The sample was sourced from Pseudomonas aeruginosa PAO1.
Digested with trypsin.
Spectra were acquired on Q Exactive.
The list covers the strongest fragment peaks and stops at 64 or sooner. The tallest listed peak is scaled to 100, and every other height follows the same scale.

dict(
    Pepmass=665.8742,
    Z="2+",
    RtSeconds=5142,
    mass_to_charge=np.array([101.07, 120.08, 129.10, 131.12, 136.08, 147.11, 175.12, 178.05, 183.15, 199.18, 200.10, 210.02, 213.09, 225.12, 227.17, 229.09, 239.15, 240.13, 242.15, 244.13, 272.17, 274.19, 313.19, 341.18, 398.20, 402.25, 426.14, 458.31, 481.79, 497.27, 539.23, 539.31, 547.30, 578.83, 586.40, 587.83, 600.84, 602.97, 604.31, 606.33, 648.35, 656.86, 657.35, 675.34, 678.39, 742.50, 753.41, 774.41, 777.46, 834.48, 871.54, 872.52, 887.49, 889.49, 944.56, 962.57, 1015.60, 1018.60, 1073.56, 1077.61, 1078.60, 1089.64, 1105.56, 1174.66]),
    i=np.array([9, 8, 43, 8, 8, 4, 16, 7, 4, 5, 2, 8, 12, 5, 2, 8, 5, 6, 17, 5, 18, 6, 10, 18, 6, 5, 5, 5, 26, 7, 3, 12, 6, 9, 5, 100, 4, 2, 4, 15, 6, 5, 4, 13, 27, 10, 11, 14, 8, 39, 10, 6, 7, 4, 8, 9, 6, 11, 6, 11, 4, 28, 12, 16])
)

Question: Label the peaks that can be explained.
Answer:
- 175.12: y1 +R
- 458.31: y4 +GLL
- 678.39: y6 +GY
- 777.46: y7 +V
- 834.48: y8 +G
- 962.57: y9 +K
- 481.79: y9++
- 1077.61: y10 +D
- 539.31: y10++
- 1174.66: y11 +P
- 587.83: y11++
- 497.27: b5
- 129.10: a2
- 656.86: prec-H2O++
- 199.18: internal-LL-CO
- 213.09: internal-PD
- 227.17: internal-LL
- 244.13: internal-DK
- 341.18: internal-PDK
- 398.20: internal-PDKG
- 136.08: imm Y

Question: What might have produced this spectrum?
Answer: GVPDKGVGYGLLR (probable)

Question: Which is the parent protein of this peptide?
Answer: Probable non-ribosomal peptide synthetase (PA2402, Q9I179), residues 1401 to 1413.

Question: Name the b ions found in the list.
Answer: b5.

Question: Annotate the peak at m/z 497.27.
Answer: What appears at m/z 497.27 is b5, namely the first 5 residues (GVPDK), charge 1+.

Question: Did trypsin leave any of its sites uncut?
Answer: No cut occurred after K5, so the count is 1.